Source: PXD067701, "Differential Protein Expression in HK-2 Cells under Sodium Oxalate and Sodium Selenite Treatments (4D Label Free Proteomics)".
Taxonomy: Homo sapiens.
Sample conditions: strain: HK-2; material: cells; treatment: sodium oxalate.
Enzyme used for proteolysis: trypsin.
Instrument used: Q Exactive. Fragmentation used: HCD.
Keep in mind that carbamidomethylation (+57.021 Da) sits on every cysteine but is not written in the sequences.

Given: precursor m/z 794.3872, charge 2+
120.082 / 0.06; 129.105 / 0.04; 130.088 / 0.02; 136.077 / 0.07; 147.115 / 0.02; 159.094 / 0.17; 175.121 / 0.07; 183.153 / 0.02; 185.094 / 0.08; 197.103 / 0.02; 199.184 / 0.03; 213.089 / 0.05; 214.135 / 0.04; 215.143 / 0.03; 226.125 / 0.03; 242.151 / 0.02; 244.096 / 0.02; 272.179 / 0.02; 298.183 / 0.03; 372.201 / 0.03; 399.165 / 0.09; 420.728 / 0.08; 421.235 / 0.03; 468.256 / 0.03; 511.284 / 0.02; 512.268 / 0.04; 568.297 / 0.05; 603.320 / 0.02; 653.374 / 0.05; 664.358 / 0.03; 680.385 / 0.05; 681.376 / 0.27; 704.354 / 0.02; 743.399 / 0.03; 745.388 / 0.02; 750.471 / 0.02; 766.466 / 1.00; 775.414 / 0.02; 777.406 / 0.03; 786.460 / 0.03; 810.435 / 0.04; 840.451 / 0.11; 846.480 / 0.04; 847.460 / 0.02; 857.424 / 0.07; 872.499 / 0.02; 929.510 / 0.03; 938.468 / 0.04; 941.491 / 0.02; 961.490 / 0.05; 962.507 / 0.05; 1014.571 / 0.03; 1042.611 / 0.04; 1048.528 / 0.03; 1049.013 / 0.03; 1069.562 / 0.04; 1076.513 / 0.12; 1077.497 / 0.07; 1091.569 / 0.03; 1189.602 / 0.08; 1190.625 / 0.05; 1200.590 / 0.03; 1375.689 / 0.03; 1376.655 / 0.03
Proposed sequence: DPWLDDTAAWIER (confidence 99%)
PTMs: none
Chemical formula: C72H102N18O23
Explained intensity: 20%
Bonds covered: 7 of 12
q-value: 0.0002
Protein: U4/U6.U5 tri-snRNP-associated protein 1 (SART1, O43290)
Protein positions: 194-206
Measured neutral mass: 1586.760 Da
Matched peaks: 175.121 y1 | 603.320 y4 | 745.388 y6 | 961.490 y8 | 1076.513 y9 | 1189.602 y10 | 1375.689 y11 | 213.089 b2 | 399.165 b3 | 185.094 a2 | 159.094 immonium W